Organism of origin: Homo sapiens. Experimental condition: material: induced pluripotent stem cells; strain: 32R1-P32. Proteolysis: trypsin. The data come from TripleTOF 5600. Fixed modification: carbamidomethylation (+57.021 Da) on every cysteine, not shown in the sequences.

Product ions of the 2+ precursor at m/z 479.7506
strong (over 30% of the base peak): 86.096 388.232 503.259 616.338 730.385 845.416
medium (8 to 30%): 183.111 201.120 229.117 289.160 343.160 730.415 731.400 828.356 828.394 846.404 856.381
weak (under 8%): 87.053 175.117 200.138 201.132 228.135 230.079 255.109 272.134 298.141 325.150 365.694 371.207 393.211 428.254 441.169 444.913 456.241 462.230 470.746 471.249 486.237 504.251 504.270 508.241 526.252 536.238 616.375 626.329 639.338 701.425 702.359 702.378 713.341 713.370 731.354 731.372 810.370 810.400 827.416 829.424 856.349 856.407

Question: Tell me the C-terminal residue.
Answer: It is arginine (R).

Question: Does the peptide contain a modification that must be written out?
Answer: None to report.

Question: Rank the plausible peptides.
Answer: IDNLDVNR
Assignment confidence: 90%
Could also be: DINLDVNR 10%
More than one sequence is compatible with the scan.

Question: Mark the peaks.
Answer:
- 86.096: immonium L/I
- 87.053: immonium N
- 175.117: y1
- 200.138: int(NL-CO)
- 201.120: a2
- 228.135: int(NL)
- 229.117: b2
- 272.134: y2-NH3
- 289.160: y2
- 325.150: b3-H2O
- 343.160: b3
- 365.694: y6 2+
- 371.207: y3-NH3
- 388.232: y3
- 456.241: b4
- 470.746: precursor-H2O 2+
- 486.237: y4-NH3
- 503.259: y4
- 616.338: y5
- 713.370: y6-NH3
- 730.385: y6
- 827.416: y7-H2O
- 828.394: y7-NH3
- 845.416: y7

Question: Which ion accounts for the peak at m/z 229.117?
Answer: The peak at m/z 229.117 is the ion b2, which here means the first 2 residues (ID), charge 1+.

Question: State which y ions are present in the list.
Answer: y1, y2, y3, y4, y5, y6 and y7.

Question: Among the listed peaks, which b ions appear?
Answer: b2, b3 and b4.